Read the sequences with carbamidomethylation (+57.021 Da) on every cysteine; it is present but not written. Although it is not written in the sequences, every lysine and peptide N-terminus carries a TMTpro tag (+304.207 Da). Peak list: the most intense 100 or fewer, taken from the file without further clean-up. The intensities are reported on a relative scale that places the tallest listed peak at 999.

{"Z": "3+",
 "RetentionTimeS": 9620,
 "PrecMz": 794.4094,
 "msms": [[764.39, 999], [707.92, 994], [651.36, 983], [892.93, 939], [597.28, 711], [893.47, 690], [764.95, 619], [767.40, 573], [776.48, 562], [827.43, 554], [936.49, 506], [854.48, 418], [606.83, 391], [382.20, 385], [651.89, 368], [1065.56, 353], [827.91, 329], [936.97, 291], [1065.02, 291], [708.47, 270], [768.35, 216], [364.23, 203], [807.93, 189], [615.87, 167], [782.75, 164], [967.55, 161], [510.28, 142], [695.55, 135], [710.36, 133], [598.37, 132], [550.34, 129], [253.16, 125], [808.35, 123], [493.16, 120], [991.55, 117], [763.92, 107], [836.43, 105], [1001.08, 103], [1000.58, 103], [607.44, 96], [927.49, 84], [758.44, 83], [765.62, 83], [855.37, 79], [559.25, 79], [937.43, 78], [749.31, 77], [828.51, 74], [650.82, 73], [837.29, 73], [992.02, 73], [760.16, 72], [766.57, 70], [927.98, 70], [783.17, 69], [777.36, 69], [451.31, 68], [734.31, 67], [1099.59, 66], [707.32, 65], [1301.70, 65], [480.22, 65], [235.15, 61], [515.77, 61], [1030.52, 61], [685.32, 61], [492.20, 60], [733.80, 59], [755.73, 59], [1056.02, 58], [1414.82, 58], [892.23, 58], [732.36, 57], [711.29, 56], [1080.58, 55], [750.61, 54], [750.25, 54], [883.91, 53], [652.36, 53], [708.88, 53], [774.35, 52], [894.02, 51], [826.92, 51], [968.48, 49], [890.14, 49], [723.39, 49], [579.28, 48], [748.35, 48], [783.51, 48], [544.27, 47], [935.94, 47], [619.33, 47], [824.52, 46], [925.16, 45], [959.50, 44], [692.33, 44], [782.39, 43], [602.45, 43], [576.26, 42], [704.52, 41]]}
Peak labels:
* 235.15 = y2-H2O
* 253.16 = y2
* 364.23 = y3-H2O
* 382.20 = y3
* 492.20 = y4-H2O
* 493.16 = y4-NH3
* 510.28 = y4
* 576.26 = y11++
* 579.28 = y5-H2O
* 597.28 = y5
* 598.37 = y5 iso1
* 615.87 = b8++
* 651.36 = b9++
* 692.33 = y6-H2O
* 707.92 = b10++
* 710.36 = y6
* 711.29 = y6 iso1
* 764.39 = b11++
* 767.40 = y7
* 768.35 = y7 iso1
* 807.93 = b12++
* 827.43 = b13-H2O++
* 836.43 = b13++ or y8-H2O
* 854.48 = y8
* 855.37 = y8 iso1
* 892.93 = b14++
* 927.49 = b15-H2O++
* 936.49 = b15++
* 959.50 = b5
* 967.55 = y9
* 968.48 = y9 iso1
* 991.55 = b16-H2O++
* 1000.58 = b16++
* 1030.52 = b6
* 1065.02 = b17++
* 1080.58 = y10
* 1099.59 = b7-H2O
* 1301.70 = b9
* 1414.82 = b10
Top hit: M[Oxidation]CALYASLALLSGLSQEPH 99%
Theoretical neutral mass: 2380.2091 Da; Matched intensity: 58%; Backbone bonds with an ion: 12 of 18; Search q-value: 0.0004; Taxon: Homo sapiens; Precursor neutral mass: 2380.206 Da; Residues the ladder does not order: M1-Y5, S7-L8, P18-H19

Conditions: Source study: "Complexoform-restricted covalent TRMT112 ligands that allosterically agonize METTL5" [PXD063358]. Sample source (organism): Homo sapiens. Experimental condition: strain: Ramos; material: cells; extract: streptavidin enrichment of probe-labelled proteins (protein-directed ABPP); method: TMT multiplex, MS3, Orbitrap; multiplexed conditions: DMSO or competitors FWG-1A, FWG-1B, FWG-2A, FWG-2B (50 µM, 3 h) followed by alkyne probes FWG-3A, FWG-3B, FWG-4A, FWG-4B (10 µM, 1 h); fraction: 01. The enzyme used for digestion was trypsin. Fragmentation mode: CID. Fragment masses are of low resolution, good to about 0.5 m/z.